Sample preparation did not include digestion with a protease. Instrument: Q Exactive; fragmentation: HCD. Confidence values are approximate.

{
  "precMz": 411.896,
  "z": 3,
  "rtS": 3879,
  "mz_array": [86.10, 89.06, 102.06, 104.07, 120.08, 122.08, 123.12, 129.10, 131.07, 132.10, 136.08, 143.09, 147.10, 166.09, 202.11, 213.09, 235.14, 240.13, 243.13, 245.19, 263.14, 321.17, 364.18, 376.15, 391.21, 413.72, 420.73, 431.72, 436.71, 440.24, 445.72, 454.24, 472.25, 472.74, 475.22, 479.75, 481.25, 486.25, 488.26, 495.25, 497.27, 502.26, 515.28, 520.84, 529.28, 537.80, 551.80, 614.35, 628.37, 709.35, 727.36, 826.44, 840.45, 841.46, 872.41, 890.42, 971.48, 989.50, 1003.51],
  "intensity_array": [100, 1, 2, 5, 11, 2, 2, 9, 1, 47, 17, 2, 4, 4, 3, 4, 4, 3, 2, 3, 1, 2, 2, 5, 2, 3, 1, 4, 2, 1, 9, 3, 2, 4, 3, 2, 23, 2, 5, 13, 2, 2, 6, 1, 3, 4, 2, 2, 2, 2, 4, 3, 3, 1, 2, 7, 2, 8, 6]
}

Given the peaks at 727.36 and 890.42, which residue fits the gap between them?
Here the gap is 163.06, a match for tyrosine (Y) with its residue mass of 163.06.

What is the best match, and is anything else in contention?
KEKEPDYVLL
Match probability: 99%

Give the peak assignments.
y1 (132.10), y2 (245.19), b4 (515.28), b6 (727.36), b6²⁺ (364.18), b7 (890.42), b7²⁺ (445.72), b8 (989.50), b8²⁺ (495.25), b9²⁺ (551.80), b2-H2O (240.13), b4-H2O (497.27), b6-H2O (709.35), b7-H2O (872.41), b7-H2O²⁺ (436.71), b8-H2O (971.48), b8-H2O²⁺ (486.25), PD internal (213.09), YV-CO internal (235.14), YV internal (263.14), PDY internal (376.15), PDYV internal (475.22), imm. L/I (86.10), imm. E (102.06), imm. Y (136.08)

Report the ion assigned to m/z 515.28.
Ion b4 is the peak at m/z 515.28: the first 4 residues (KEKE), charge 1+.